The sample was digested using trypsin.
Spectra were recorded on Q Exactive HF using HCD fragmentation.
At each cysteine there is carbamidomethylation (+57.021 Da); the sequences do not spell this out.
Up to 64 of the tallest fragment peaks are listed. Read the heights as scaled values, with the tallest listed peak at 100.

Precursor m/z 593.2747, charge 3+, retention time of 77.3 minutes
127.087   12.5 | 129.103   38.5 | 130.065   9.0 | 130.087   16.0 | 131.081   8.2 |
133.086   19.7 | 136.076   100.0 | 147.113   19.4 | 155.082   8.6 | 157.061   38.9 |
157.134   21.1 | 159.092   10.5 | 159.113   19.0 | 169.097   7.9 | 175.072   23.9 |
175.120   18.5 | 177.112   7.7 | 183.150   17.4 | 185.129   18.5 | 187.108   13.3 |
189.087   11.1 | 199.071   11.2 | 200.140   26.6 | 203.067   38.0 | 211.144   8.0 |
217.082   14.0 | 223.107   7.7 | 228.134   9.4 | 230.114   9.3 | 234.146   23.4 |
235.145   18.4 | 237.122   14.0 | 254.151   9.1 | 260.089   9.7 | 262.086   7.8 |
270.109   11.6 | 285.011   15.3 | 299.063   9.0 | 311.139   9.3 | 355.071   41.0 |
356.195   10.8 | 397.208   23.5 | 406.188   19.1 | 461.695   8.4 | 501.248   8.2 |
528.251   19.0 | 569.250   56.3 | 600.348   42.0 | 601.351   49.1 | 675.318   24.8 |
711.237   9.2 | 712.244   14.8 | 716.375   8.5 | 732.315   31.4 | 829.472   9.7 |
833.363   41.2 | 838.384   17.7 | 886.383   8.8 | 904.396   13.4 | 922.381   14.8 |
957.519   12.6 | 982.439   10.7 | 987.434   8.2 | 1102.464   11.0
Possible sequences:
1. IASVDTADTATYYCAR - probable
Mods: only the fixed ones
Monoisotopic mass: 1776.7989 Da
Intensity explained: 30%
Bonds covered: 7 of 15
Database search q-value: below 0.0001
Fragment annotation:
* 136.076 = immonium Y
* 157.134 = a2
* 175.120 = y1
* 185.129 = b2
* 254.151 = b3-H2O
* 406.188 = y3
* 569.250 = y4
* 732.315 = y5
* 833.363 = y6
* 886.383 = y7-H2O
* 904.396 = y7
* 987.434 = y8-H2O
* 1102.464 = y9-H2O